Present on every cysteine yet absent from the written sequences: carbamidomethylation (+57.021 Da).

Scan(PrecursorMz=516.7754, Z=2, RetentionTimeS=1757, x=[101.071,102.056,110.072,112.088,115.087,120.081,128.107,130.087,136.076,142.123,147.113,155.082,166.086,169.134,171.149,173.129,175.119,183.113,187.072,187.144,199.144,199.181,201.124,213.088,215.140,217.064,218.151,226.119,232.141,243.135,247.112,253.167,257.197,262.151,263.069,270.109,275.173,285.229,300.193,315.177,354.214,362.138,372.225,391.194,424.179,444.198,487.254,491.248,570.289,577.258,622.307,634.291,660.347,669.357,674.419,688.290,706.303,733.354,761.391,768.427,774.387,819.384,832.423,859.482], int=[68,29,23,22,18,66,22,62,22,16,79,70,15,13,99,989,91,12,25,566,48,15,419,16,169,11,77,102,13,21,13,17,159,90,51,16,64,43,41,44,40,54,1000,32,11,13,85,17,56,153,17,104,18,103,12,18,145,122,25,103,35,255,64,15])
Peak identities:
372.23 y_4
173.13 a_2
201.12 b_2
733.35 y_7
634.29 y_6
768.43 y_8-64
669.36 y_7-64
226.12 PGA internal
171.15 VV-28 internal
487.25 y_5
147.11 y_1
218.15 y_2
155.08 PG internal
832.42 y_8
275.17 y_3
130.09 y_1-17
570.29 y_6-64
362.14 VM(ox)D internal
263.07 M(ox)D internal
199.14 VV internal
300.19 b_3
354.21 y_4-18
270.11 DPG internal
213.09 DP internal
247.11 VM(ox) internal
183.11 b_2-18
Matches:
1. SLVVM(ox)DPGAK | 99%
Modifications: oxidation on M5; Matched intensity: 62%; Bonds covered: 8 of 9; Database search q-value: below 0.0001; Protein match: DUF4139 domain-containing protein (HMPREF9195_00629, A0AA87TFT8); Residues: 72-81; Neutral mass: 1031.536 Da; Residues the ladder does not order: S1-L2
Probably mixed in: TLLEGEESR, charge 2, m/z 517.26; its peaks: y_1 175.12, b_2 215.14, y_2 262.15, y_3 391.19, y_5 577.26, y_6 706.30, y_7 819.38

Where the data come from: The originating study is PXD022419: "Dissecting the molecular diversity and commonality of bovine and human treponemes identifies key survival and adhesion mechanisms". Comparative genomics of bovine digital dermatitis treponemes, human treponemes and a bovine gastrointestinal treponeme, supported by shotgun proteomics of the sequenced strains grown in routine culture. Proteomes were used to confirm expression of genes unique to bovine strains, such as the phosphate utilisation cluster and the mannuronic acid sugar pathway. Sample details: material: cell pellet. The protease here was trypsin. Acquisition instrument: Q Exactive.